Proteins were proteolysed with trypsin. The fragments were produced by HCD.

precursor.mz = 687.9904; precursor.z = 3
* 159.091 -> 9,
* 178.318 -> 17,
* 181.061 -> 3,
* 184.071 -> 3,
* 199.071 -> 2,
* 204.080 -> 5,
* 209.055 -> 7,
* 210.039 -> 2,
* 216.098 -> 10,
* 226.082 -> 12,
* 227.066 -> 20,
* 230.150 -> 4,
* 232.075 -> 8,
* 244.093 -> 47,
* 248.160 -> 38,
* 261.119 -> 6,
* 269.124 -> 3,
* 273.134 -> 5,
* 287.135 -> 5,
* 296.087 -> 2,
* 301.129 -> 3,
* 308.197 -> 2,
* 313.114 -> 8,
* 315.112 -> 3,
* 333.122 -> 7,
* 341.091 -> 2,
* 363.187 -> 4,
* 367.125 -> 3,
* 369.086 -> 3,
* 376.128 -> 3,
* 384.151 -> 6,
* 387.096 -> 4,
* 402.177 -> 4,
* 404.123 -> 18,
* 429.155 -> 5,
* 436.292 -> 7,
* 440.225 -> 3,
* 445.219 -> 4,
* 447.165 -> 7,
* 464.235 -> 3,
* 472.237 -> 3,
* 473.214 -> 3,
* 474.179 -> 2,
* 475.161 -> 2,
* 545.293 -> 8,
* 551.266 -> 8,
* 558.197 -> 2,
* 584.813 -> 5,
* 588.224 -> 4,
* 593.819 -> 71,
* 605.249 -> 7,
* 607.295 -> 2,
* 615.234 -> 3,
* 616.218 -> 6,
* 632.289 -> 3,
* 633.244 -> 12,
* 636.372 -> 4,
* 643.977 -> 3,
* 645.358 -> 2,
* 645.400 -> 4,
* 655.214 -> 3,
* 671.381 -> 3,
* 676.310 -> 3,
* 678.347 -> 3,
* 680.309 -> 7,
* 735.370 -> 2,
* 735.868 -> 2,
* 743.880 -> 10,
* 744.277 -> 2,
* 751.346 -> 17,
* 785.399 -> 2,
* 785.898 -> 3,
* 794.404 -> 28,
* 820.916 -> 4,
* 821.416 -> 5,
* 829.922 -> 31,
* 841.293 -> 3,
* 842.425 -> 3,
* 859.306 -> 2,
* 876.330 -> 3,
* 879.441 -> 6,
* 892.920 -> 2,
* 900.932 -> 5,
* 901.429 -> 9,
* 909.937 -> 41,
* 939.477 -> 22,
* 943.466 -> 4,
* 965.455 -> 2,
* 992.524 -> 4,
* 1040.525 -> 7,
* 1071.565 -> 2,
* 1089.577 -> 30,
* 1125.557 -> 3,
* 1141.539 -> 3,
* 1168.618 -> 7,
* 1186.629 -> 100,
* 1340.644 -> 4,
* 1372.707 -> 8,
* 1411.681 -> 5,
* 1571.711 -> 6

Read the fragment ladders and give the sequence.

Converting the precursor at m/z 687.9904 (3+) to neutral mass gives 2060.949 Da.

y series from the C-terminal end, starting value H2O + H+ (19.018):
y2 248.160: +229.142 = perhaps K + T (order unknown)
y3 363.187: +115.027 = D
y4 464.235: +101.048 = T
y5 551.266: +87.031 = S
y6 680.309: +129.043 = E
y7 751.346: +71.037 = A
y8 879.441: +128.095 = K
y9 992.524: +113.083 = L/I
y10 1089.577: +97.053 = P
y11 1186.629: +97.052 = P
y12 1372.707: +186.078 = W
Step from the final y ion to the whole peptide (MH+): 689.25 = a gap of unknown composition

b fragments, read from the N-terminus, starting with one proton (1.007):
b2 244.093: +243.086 = perhaps D + Q, or E + N, or G + W (order unknown)
b3 404.123: +160.030 = C(+57.02)
b4 475.161: +71.038 = A
b? 876.330: +401.169 = a gap of unknown composition

Across the two ladders, b 475.161 to the complement of y 1372.707: 215.10 = perhaps N + T, or Q + S (order unknown)

So far the sequence reads (243.086 Da)C[+57.0215]A(215.10 Da)WPPLKAESTD(229.142 Da), with masses in place of the unread parts. Any L could be I.

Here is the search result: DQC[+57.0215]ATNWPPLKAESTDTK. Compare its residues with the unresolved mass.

243.086 = DQ (calculated 243.086)
215.10 = TN (calculated 215.091)
229.142 = TK (calculated 229.143)
Whole peptide: calculated 2060.947 Da, measured 2060.949.

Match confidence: 99%
Marked peaks: y2 +TK at 248.160; y3 +D at 363.187; y4 +T at 464.235; y5 +S at 551.266; y6 +E at 680.309; y7 +A at 751.346; y8 +K at 879.441; y8²⁺ at 440.225; y9 +L at 992.524; y10 +P at 1089.577; y10²⁺ at 545.293; y11 +P at 1186.629; y11²⁺ at 593.819; y12 +W at 1372.707; y13²⁺ +N at 743.880; y14²⁺ +T at 794.404; y15²⁺ +A at 829.922; y16²⁺ +C[+57.0215] at 909.937; b2 +DQ at 244.093; b3 +C[+57.0215] at 404.123; b4 +A at 475.161; b7 +TNW at 876.330; y2-H2O at 230.150; y10-H2O at 1071.565; y11-H2O at 1168.618; y11-H2O²⁺ at 584.813; y12-NH3²⁺ at 678.347; y13-NH3²⁺ at 735.370; y14-H2O²⁺ at 785.399; y14-NH3²⁺ at 785.898; y15-H2O²⁺ at 820.916; y15-NH3²⁺ at 821.416; y16-H2O²⁺ at 900.932; y16-NH3²⁺ at 901.429; y17-NH3²⁺ at 965.455; b2-H2O at 226.082; b2-NH3 at 227.066; b3-NH3 at 387.096; b5-H2O at 558.197; b7-NH3 at 859.306; a2 at 216.098; a3 at 376.128; a4 at 447.165; C[+57.0215]A-CO internal at 204.080; C[+57.0215]A internal at 232.075; ATN-H2O internal at 269.124; NW-CO internal at 273.134; ATN internal at 287.135; NW internal at 301.129; PPL internal at 308.197; C[+57.0215]AT-H2O internal at 315.112; C[+57.0215]AT internal at 333.122; TNW internal at 402.177; PPLK internal at 436.292; ATNW internal at 473.214; PPLKAE internal at 636.372; W immonium at 159.091; y13-NH3²⁺ 13C at 735.868